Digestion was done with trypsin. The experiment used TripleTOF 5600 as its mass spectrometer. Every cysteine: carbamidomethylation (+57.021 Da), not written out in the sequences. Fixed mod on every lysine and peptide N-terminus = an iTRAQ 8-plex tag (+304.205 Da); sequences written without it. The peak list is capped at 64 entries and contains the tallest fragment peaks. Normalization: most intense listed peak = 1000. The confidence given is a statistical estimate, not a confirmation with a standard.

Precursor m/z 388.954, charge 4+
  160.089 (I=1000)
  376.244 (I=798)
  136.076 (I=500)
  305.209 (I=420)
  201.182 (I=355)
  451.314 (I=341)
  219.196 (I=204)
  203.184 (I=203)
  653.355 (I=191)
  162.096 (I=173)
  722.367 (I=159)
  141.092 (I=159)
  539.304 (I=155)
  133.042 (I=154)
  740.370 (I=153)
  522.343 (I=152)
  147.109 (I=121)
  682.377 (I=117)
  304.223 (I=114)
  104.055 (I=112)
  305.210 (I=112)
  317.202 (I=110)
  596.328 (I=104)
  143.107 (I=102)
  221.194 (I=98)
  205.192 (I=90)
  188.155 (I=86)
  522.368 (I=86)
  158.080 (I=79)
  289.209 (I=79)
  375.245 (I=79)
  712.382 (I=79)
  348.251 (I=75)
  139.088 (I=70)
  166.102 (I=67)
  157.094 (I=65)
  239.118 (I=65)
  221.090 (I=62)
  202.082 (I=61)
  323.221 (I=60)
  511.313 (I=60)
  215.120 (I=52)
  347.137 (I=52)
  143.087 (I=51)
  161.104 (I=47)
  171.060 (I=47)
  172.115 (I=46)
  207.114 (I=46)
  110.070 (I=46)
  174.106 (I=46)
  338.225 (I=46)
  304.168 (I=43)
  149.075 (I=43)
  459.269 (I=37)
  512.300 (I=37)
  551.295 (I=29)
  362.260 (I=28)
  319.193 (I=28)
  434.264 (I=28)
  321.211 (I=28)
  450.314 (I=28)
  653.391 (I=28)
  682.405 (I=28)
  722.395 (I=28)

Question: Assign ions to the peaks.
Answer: [(451.314, "y1 +K"), (522.343, "y2 +A"), (682.377, "y3 +C"), (376.244, "b1 +A"), (539.304, "b2 +Y"), (596.328, "b3 +G"), (653.355, "b4 +G"), (740.370, "b5 +S"), (722.367, "b5-H2O"), (348.251, "a1"), (511.313, "a2"), (712.382, "a5"), (202.082, "internal GGS"), (133.042, "imm(C(cam))"), (136.076, "imm(Y)"), (305.209, "intact tag")]

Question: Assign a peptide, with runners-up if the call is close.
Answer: AYGGSMCAK
Posterior probability: 0.99